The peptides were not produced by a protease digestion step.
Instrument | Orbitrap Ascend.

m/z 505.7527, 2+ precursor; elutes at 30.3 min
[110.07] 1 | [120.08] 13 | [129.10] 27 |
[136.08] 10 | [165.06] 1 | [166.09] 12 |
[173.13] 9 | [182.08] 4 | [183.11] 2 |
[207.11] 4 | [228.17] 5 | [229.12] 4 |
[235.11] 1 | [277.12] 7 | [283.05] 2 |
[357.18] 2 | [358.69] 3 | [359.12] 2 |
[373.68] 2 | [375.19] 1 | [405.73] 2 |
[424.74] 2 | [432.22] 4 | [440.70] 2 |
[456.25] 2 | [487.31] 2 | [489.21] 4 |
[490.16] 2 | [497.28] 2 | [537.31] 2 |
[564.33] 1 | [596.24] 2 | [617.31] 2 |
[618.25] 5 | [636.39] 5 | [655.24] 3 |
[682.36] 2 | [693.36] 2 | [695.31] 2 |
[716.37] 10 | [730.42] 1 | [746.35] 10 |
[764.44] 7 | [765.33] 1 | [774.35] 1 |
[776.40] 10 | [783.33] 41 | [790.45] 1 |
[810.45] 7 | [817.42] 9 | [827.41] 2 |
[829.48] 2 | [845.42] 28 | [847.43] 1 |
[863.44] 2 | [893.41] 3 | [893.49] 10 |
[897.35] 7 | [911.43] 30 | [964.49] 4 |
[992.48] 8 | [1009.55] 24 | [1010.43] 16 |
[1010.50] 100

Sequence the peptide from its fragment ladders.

The neutral mass of the precursor (m/z 505.7527, 2+) is 1009.491 Da.

The y ladder begins at 19.018 (water plus a proton) and is read from the C-terminus:
y1 166.09: +147.07 = F
y ion 655.24: +489.15 = residues left unassigned
y ion 783.33: +128.09 = K
y ion 911.43: +128.10 = K
Between the last y ion and the whole peptide (MH+): 99.07 = V

Stepping through the b ions from the N-terminus, beginning from a proton (1.007):
b2 228.17: +227.16 = a gap that fits K + V (order open)
b4 487.31: +259.14 = a gap that fits K + M (order open)
b ion 716.37: +229.06 = a gap that fits D + N (order open)
b ion 845.42: +129.05 = E
Spacing between the final b ion and MH+ minus water: 147.07 = F

Given the precursor mass, the b ion at 487.31 and the y ion at 655.24 break bonds that are 131.04 apart: M

Partial sequence: VKKM<229.06>EF.

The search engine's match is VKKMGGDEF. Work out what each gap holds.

The gap of 229.06 is GGD, calculated 229.070.
The whole peptide comes to 1009.490 Da, against 1009.491 measured.

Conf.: firm, 99%
Fragment ions: imm(F) (120.08) | y1 (166.09) | b2 (228.17) | y2-H2O (277.12) | b7++ (358.69) | GGDE internal (359.12) | b4 (487.31) | y6 (655.24) | b7 (716.37) | y7-H2O (765.33) | y7 (783.33) | a8 (817.42) | b8-H2O (827.41) | b8 (845.42) | y8 (911.43) | precursor (1010.50)
Probable second peptide in the scan: SLKAHVQEV, 2+, precursor 505.79. Ions: y3 (375.19) | b5 (537.31) | b6 (636.39) | y6 (682.36) | b7 (764.44) | y7 (810.45) | b8 (893.49)